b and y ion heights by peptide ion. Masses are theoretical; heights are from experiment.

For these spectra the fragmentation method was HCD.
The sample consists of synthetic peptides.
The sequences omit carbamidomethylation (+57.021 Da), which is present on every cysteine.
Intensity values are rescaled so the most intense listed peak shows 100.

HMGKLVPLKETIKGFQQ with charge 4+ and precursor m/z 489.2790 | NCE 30
<peaks>
147.076	100% "y1"
333.691	75% "b6++"
666.376	50% "b6"
644.867	45% "y11++"
269.107	41% "b2"
454.223	30% "b4"
567.307	30% "b5"
603.347	19% "b16+++"
284.157	15% "b5++"
674.394	14% "b12++"
438.760	13% "b8++"
560.660	12% "b15+++"
617.852	11% "b11++"
430.247	10% "y11+++"
607.320	10% "y5"
412.237	9% "b11+++"
539.798	9% "y9++"
502.807	7% "b9++"
821.452	7% "y7"
876.512	6% "b8"
378.555	5% "b10+++"
382.218	5% "b7++"
422.203	5% "y3"
694.401	5% "y12++"
738.442	5% "b13++"
950.494	5% "y8"
227.615	4% "b4++"
326.128	4% "b3"
</peaks>

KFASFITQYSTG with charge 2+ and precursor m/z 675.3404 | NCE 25
<peaks>
923.499	100% "b8"
1086.562	89% "b9"
694.392	65% "b6"
177.087	59% "y2"
1173.594	59% "b10"
427.182	34% "y4"
264.119	33% "y3"
656.289	27% "y6"
795.440	26% "b7"
587.301	20% "b10++"
581.308	19% "b5"
543.785	17% "b9++"
555.241	11% "y5"
347.208	9% "b3"
637.824	9% "b11++"
462.253	8% "b8++"
769.373	8% "y7"
434.240	6% "b4"
276.171	5% "b2"
398.224	4% "b7++"
1003.473	4% "y9"
</peaks>

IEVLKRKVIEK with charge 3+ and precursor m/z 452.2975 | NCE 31
<peaks>
621.401	100% "y10++"
556.879	85% "y9++"
243.134	24% "b2"
507.345	18% "y8++"
147.113	12% "y1"
483.827	8% "b8++"
604.890	7% "b10++"
450.803	6% "y7++"
276.155	5% "y2"
966.646	4% "b8"
342.202	3% "b3"
389.239	3% "y3"
434.292	2% "b7++"
540.369	2% "b9++"
386.756	1% "y6++"
488.308	1% "y4"
772.504	1% "y6"
867.577	1% "b7"
900.599	1% "y7"
</peaks>

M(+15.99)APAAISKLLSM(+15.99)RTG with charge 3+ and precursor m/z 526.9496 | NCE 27
<peaks>
680.884	100% "y13++"
219.080	24% "b2"
596.840	9% "y11++"
632.358	9% "y12++"
567.255	8% "y5"
680.340	7% "y6"
716.403	7% "y14++"
561.321	4% "y10++"
504.779	3% "y9++"
793.424	3% "y7"
1008.551	3% "y9"
397.215	1% "y7++"
</peaks>

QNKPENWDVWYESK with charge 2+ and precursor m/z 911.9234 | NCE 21
<peaks>
1452.643	100% "y11"
790.873	34% "y12++"
234.145	25% "y2"
712.330	24% "y5"
526.251	22% "y4"
371.204	19% "b3"
811.398	17% "y6"
243.109	15% "b2"
1112.505	15% "y8"
1226.548	15% "y9"
1460.659	11% "b11"
1589.702	11% "b12"
1012.448	10% "b8"
847.894	8% "y13++"
1111.517	8% "b9"
363.187	7% "y3"
726.825	7% "y11++"
</peaks>

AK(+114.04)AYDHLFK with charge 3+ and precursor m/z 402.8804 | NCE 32
<peaks>
447.229	100% "y7++"
659.351	85% "y5"
147.113	68% "y1"
294.181	67% "y2"
822.414	65% "y6"
893.452	65% "y7"
544.324	49% "y4"
411.711	43% "y6++"
407.265	41% "y3"
272.666	20% "y4++"
330.179	16% "y5++"
314.182	11% "b2"
800.369	9% "b6"
385.219	6% "b3"
400.688	6% "b6++"
663.310	6% "b5"
568.298	3% "y8++"
204.136	2% "y3++"
</peaks>